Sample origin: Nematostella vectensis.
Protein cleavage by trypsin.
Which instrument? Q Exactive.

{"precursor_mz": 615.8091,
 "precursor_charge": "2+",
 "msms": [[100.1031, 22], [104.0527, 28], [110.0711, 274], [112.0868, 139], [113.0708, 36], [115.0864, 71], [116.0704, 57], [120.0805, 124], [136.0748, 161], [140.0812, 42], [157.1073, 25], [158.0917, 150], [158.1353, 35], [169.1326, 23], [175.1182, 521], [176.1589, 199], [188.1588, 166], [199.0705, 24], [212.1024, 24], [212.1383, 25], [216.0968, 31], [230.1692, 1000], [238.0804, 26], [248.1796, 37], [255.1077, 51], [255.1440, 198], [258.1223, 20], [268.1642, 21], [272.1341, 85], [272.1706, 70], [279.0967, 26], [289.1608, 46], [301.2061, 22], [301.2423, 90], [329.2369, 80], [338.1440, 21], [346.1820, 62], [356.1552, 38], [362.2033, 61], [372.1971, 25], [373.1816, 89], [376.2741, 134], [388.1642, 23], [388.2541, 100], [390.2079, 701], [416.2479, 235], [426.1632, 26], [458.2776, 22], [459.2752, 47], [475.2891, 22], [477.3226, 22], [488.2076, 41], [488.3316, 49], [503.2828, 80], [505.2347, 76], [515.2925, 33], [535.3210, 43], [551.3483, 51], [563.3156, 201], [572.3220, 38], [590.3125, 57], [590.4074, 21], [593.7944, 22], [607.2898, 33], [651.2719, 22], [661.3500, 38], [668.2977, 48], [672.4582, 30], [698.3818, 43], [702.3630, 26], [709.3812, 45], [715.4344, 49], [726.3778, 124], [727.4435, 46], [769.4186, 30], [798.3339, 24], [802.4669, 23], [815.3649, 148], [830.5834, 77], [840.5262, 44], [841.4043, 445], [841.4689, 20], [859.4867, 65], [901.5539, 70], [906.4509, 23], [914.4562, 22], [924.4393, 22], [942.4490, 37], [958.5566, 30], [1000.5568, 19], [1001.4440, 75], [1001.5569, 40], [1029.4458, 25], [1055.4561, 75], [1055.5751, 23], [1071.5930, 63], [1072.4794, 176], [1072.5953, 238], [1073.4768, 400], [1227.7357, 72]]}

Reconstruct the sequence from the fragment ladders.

The 2+ precursor at m/z 615.8091 corresponds to a neutral mass of 1229.604 Da.

y ladder, starting at 19.018 for water plus a proton, read from the C-terminus:
y1 175.1182: +156.1004 = R
y2 289.1608: +114.0426 = N
y3 390.2079: +101.0471 = T
y4 505.2347: +115.0268 = D
y5 668.2977: +163.0630 = Y
y6 815.3649: +147.0672 = F
Step from the last y ion to MH+: 415.25 = W with the terminal +229.16

b ions: N-terminus first, starting mass one proton (1.007):
b1 416.2479: +415.2406 = W with the terminal +229.16
b2 563.3156: +147.0677 = F
b3 726.3778: +163.0622 = Y
b4 841.4043: +115.0265 = D
b5 942.4490: +101.0447 = T
MH+ minus water minus the last b ion: 270.15 = a gap that could be N + R

The matched peptide is (+229.16)-WFYDTNR, calculated mass 1229.603 Da.

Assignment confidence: 99%
Assignments: 112.0868 R-NH3 immonium; 120.0805 F immonium; 136.0748 Y immonium; 157.1073 y1-H2O; 158.0917 y1-NH3; 175.1182 y1; 230.1692 tag ion; 272.1341 y2-NH3; 289.1608 y2; 372.1971 y3-H2O; 373.1816 y3-NH3; 388.2541 a1; 390.2079 y3; 416.2479 b1; 426.1632 internal-FYD; 488.2076 y4-NH3; 505.2347 y4; 535.3210 a2; 563.3156 b2; 607.2898 p-NH3++; 651.2719 y5-NH3; 668.2977 y5; 698.3818 a3; 726.3778 b3; 798.3339 y6-NH3; 815.3649 y6; 841.4043 b4; 914.4562 a5; 924.4393 b5-H2O; 942.4490 b5